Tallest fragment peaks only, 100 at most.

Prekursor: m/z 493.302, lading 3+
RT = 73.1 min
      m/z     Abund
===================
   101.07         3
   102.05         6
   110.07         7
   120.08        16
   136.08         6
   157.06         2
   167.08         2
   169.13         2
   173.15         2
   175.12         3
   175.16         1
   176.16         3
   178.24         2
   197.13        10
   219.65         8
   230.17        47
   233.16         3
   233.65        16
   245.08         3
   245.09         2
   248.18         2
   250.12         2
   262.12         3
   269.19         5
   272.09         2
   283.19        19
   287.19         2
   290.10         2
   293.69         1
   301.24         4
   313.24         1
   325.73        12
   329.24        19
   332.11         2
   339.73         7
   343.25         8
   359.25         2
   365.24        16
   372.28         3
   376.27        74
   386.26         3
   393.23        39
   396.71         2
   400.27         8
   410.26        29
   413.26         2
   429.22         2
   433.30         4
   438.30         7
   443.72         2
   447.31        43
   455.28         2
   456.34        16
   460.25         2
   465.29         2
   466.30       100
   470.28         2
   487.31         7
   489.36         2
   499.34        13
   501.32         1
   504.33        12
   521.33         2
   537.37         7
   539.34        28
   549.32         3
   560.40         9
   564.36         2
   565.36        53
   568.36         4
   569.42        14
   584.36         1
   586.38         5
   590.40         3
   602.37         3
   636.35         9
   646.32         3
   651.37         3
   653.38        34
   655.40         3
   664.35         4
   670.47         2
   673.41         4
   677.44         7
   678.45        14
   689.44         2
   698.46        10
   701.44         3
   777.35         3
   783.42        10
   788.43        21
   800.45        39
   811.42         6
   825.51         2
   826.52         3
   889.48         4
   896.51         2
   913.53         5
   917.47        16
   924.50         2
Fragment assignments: 376.27 = y1; 539.34 = y2; 653.38 = y3; 800.45 = y4; 913.53 = y5; 329.24 = b1; 466.30 = b2; 233.65 = b2(2+); 565.36 = b3; 283.19 = b3(2+); 678.45 = b4; 339.73 = b4(2+); 825.51 = b5; 413.26 = b5(2+); 470.28 = b6(2+); 359.25 = y1-NH3; 521.33 = y2-H2O; 636.35 = y3-NH3; 783.42 = y4-NH3; 896.51 = y5-NH3; 301.24 = a1; 438.30 = a2; 537.37 = a3; 262.12 = int(FN); 110.07 = Imm-H; 120.08 = Imm-F; 136.08 = Imm-Y; 230.17 = tag ion
Call: [+229.1629]-VHVIFNYK[+229.1629]
Confidence in the match: 0.99
Theoretical neutral mass: 1476.8859 Da | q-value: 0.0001 | Source protein: Calreticulin (CALR, A0ABI8ARZ6) | Observed mass: 1476.884 Da

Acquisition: The sample derives from Felis catus. Experimental condition: material: kidney cortex. Digested with trypsin. Acquisition was done on Orbitrap Fusion Lumos.